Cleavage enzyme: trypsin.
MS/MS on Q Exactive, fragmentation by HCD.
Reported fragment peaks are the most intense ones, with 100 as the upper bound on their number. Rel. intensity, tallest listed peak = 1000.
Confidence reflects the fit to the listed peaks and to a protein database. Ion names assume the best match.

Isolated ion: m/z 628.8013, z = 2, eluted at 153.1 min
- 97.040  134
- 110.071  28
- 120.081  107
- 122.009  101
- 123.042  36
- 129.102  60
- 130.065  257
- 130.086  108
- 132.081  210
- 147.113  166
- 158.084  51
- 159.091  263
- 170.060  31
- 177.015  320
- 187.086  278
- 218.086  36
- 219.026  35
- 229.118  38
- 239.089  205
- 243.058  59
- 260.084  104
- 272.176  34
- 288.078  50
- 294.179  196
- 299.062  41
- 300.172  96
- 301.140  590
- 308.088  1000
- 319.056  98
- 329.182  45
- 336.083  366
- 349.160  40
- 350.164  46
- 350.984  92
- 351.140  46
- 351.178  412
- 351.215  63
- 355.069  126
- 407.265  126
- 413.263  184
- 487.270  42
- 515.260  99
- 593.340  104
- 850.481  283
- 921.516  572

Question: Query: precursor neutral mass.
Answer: 1255.588 Da, calculated as (m/z − 1.00728) × 2.

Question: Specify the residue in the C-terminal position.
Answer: The residue is lysine (K).

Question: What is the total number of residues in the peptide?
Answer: Number of residues: 10.

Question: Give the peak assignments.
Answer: [(147.113, "y1"), (294.179, "y2"), (407.265, "y3"), (593.340, "y4"), (850.481, "y7"), (921.516, "y8"), (336.083, "b2"), (129.102, "y1-18"), (130.086, "y1-17"), (122.009, "a1"), (308.088, "a2"), (272.176, "int(LW-28)"), (300.172, "int(LW)"), (329.182, "int(AGSL)"), (120.081, "imm(F)"), (159.091, "imm(W)")]

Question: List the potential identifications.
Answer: C[Methylthio]WAGSLWLFK
Posterior probability: 98%

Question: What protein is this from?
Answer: Methylosome protein WDR77 (WDR77, Q9BQA1), residues 53 to 62.

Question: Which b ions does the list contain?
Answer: b2.